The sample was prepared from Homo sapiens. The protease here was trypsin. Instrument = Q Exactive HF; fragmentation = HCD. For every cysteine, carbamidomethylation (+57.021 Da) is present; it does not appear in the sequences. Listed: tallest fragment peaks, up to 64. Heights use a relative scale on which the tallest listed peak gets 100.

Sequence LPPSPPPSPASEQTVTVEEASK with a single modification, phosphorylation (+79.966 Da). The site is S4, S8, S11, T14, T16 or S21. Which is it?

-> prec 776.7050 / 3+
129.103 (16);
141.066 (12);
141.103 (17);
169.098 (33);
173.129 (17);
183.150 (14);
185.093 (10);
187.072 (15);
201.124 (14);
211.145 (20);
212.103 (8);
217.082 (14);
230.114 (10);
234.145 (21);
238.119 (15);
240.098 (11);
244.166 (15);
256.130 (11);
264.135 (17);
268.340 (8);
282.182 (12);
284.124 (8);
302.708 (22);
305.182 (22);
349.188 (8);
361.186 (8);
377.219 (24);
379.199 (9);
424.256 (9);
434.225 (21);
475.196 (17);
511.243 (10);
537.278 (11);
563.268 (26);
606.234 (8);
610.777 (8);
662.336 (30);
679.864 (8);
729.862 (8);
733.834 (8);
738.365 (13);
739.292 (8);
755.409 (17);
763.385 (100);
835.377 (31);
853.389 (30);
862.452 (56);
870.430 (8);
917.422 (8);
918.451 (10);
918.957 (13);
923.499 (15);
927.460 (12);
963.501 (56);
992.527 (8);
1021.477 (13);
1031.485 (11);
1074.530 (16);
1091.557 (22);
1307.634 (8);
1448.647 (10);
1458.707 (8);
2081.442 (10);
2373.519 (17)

The modification is assigned to S4: LPPS(+79.97)PPPSPASEQTVTVEEASK. Putting the modification on S4 matches b4 at 475.196 and y18^2+ at 927.460; putting it on S8 does not. Fits S4, not S11: b4 at 475.196, b8 at 853.389 and b10 at 1021.477. A fit to b8 at 853.389, y9 at 963.501 and y10 at 1091.557 is obtained with S4 and not with T14.

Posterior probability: 0.95
Fragment matches: y1-H2O (129.103) | internal-PA-CO (141.103) | internal-PA (169.098) | internal-TV-CO (173.129) | a2 (183.150) | internal-PS (185.093) | internal-TV (201.124) | b2 (211.145) | internal-QT-H2O (212.103) | internal-SE (217.082) | internal-QT (230.114) | y2 (234.145) | internal-SPA-H2O (238.119) | internal-SPA (256.130) | y3 (305.182) | b4-H3PO4 (377.219) | internal-PPPS (379.199) | y4 (434.225) | b4 (475.196) | y10-H2O^2+ (537.278) | y5 (563.268) | y6 (662.336) | y14^2+ (738.365) | b8-H3PO4 (755.409) | y7 (763.385) | b8-H2O (835.377) | b8 (853.389) | y8 (862.452) | y17-NH3^2+ (870.430) | y18-H2O^2+ (918.451) | y18-H2O^2+ isotope (918.957) | b10-H3PO4 (923.499) | y18^2+ (927.460) | y9 (963.501) | b10 (1021.477) | y10-NH3 (1074.530) | y10 (1091.557) | y12 (1307.634) | b14-H2O (1448.647) | y14-NH3 (1458.707)